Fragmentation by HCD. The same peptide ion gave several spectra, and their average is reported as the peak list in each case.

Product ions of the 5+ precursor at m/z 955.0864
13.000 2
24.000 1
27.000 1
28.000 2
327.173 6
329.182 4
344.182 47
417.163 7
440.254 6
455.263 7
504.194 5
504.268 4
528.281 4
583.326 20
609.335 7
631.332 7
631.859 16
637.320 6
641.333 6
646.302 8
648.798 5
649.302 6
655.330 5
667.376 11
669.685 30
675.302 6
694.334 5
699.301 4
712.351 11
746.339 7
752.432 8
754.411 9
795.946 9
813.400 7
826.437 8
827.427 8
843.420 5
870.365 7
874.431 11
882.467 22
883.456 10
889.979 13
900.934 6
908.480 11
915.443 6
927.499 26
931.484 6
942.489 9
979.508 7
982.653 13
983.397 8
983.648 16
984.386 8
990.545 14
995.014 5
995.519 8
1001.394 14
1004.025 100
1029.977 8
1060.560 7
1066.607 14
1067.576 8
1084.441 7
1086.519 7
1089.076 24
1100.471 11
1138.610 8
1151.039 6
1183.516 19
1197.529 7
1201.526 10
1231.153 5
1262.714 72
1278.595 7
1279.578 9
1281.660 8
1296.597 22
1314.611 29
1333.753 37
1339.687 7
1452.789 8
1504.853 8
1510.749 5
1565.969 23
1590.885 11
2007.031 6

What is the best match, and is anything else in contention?
VSFSYDGNMVTLPVEISEGLTAGQVGLPMGMSGIAPVLAGAHLEDLK 98%

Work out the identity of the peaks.
329.182 (internal-SGIA), 417.163 (internal-PMGM), 504.194 (internal-PMGMS), 504.268 (y4), 583.326 (y11²⁺), 631.859 (y12²⁺), 655.330 (internal-PVEISE), 667.376 (y13²⁺), 669.685 (y20³⁺), 699.301 (b6), 752.432 (y15²⁺), 754.411 (y6), 795.946 (y16²⁺), 870.365 (b8), 882.467 (y8), 883.456 (y8 iso1), 889.979 (y18²⁺), 983.397 (b9-H2O), 984.386 (b9-NH3), 995.014 (y20-H2O²⁺), 995.519 (y20-NH3²⁺), 1001.394 (b9), 1004.025 (y20²⁺), 1060.560 (y21²⁺), 1089.076 (y22²⁺), 1100.471 (b10), 1138.610 (y23²⁺), 1183.516 (b11-H2O), 1201.526 (b11), 1231.153 (y25²⁺), 1262.714 (y12), 1296.597 (b12-H2O), 1314.611 (b12), 1333.753 (y13), 1590.885 (y16), 2007.031 (y20)

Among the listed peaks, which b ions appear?
b6, b8, b9, b10, b11 and b12.

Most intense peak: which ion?
For m/z 1004.025, the assignment is y20²⁺: the last 20 residues (PMGMSGIAPVLAGAHLEDLK), charge 2+.